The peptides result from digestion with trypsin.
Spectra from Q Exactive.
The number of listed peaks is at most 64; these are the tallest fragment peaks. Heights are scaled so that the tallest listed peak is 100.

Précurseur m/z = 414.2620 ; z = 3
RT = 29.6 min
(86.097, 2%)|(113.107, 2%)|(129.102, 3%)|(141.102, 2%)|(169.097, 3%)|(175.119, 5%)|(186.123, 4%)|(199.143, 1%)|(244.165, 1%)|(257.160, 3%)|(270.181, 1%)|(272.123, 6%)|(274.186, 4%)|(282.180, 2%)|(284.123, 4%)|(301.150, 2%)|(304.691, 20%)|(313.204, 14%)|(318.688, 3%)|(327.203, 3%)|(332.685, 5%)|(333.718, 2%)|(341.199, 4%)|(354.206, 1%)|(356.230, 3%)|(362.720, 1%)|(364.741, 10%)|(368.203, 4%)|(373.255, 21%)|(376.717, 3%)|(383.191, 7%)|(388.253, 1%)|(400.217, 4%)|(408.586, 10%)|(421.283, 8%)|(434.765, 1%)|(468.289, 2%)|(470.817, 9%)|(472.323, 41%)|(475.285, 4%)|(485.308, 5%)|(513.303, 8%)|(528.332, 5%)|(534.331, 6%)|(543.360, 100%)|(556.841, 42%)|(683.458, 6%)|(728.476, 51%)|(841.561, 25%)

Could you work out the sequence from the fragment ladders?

The precursor appears at m/z 414.2620 with charge 3+; its neutral mass is 1239.764 Da.

y fragments, read from the C-terminus, starting with one water and one proton (19.018):
y1 175.119: +156.101 = R
y2 274.186: +99.067 = V
y3 373.255: +99.069 = V
y4 472.323: +99.068 = V
y5 543.360: +71.037 = A
y6 728.476: +185.116 = K(+57.02)
y7 841.561: +113.085 = L/I
Spacing between the final y ion and MH+: 399.21 = an unassigned stretch

Take a proton (1.007) as the start and read the b series from the N-terminus:
b2 186.123: +185.116 = possibly G + K (order not shown)
b3 301.150: +115.027 = D
b4 400.217: +99.067 = V
b5 513.303: +113.086 = L/I

These steps get as far as [185.116 Da]DVLK(cam)AVVVR, leaving the gaps open. L is written for L/I.

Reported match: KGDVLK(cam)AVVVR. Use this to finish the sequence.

KG accounts for the 185.116 gap (calc. 185.116).
The whole peptide comes to 1239.766 Da, against 1239.764 measured.

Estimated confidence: 90%
Fragment matches: immonium L/I = 86.097 | b2-NH3 = 169.097 | y1 = 175.119 | b2 = 186.123 | int. VV = 199.143 | int. K(cam)A = 257.160 | int. AVV = 270.181 | int. GDV = 272.123 | y2 = 274.186 | b3-NH3 = 284.123 | b3 = 301.150 | b6-NH3²⁺ = 341.199 | y3-NH3 = 356.230 | y6²⁺ = 364.741 | y3 = 373.255 | b7-NH3²⁺ = 376.717 | b4-NH3 = 383.191 | b4 = 400.217 | p-NH3³⁺ = 408.586 | y7²⁺ = 421.283 | b8²⁺ = 434.765 | y8²⁺ = 470.817 | y4 = 472.323 | a5 = 485.308 | b5 = 513.303 | y9²⁺ = 528.332 | y5 = 543.360 | y10²⁺ = 556.841 | y6 = 728.476 | y7 = 841.561